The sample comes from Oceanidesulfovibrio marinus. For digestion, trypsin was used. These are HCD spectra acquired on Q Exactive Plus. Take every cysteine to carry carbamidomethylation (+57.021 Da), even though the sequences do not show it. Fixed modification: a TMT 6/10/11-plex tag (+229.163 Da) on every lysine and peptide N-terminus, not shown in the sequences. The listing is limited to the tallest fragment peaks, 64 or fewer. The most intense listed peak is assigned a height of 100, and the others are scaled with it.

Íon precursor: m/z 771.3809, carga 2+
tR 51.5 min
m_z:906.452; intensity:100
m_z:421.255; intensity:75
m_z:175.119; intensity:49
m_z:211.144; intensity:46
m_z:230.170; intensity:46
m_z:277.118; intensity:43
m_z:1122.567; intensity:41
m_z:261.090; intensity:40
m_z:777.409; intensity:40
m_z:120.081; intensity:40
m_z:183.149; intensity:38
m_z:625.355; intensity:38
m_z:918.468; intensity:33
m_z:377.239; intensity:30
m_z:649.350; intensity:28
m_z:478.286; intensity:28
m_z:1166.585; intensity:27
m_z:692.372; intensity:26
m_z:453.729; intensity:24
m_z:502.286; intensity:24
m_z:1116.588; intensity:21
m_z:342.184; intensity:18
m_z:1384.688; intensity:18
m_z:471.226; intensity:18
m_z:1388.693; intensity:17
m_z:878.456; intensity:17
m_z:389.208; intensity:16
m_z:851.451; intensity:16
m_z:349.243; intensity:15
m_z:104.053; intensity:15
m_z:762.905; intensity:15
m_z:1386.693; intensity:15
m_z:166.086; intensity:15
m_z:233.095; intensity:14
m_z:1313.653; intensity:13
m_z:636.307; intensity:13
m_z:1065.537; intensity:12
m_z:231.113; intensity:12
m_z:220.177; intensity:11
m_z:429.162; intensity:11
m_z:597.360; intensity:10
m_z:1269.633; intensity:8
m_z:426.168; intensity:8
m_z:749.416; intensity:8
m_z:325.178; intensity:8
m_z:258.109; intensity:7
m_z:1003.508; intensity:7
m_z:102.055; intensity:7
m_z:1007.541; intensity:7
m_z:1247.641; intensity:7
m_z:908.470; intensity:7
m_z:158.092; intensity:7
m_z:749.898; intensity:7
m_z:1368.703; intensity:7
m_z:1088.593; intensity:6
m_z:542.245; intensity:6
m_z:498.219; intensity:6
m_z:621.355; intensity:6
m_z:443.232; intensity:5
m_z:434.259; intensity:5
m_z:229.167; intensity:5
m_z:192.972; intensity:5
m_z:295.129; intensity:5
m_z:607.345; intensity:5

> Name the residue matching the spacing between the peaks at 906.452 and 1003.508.
Gap 97.056: proline (P), residue mass 97.053.

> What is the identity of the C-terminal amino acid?
F = phenylalanine.

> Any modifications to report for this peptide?
The answer is no.

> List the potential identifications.
GSQFQEPLMEF [0.99]

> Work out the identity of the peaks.
  166.086 y1
  295.129 y2
  426.168 y3
  636.307 y5
  502.286 b3
  649.350 b4
  777.409 b5
  906.452 b6
  1003.508 b7
  1116.588 b8
  277.118 y2-H2O
  621.355 a4
  749.416 a5
  878.456 a6
  1088.593 a8
  342.184 internal PLM
  471.226 internal EPLM
  102.055 E immonium
  104.053 M immonium
  120.081 F immonium
  230.170 cleaved tag

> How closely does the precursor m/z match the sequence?
The mass error is +2.4 ppm, as the calculated m/z is 771.3790.

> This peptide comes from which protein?
Pyruvate:ferredoxin oxidoreductase (nifJ, A0ABX6NC80), residues 795 to 805.